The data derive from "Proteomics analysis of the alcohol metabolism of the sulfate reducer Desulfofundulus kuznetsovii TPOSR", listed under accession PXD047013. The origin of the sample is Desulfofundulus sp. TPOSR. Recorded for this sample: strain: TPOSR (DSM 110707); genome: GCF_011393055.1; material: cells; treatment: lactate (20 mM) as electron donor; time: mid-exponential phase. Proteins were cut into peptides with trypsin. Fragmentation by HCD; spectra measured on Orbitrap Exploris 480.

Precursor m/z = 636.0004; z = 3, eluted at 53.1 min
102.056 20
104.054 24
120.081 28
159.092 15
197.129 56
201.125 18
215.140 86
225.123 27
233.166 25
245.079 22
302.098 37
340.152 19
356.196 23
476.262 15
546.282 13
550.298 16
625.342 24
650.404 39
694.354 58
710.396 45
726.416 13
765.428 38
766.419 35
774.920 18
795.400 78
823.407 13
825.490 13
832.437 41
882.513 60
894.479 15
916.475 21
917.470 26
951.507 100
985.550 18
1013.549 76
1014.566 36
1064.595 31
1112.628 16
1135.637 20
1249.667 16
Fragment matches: 650.40: y5 | 765.43: y6 +D | 951.51: y7 +W | 476.26: y7++ | 1064.60: y8 +I | 1135.64: y9 +A | 1249.67: y10 +N | 625.34: y10++ | 710.40: y12++ +GL | 774.92: y13++ +E | 832.44: y14++ +D | 766.42: y13-NH3++ | 225.12: b2-H2O | 340.15: b3-H2O | 102.06: a1 | 215.14: a2 | 201.13: internal LS | 245.08: internal DE | 302.10: internal DEG | 356.20: internal GLNA | 120.08: imm. F | 159.09: imm. W
Peptide: ELDEGLNAIWDFLSRK [confident]
Modifications: none | Formula: C86H132N22O27 | Monoisotopic mass: 1904.9632 Da | Explained intensity: 56% | From protein: Glutamyl-tRNA reductase (hemA, A0A1M6L6Y1) | Protein positions: 61-76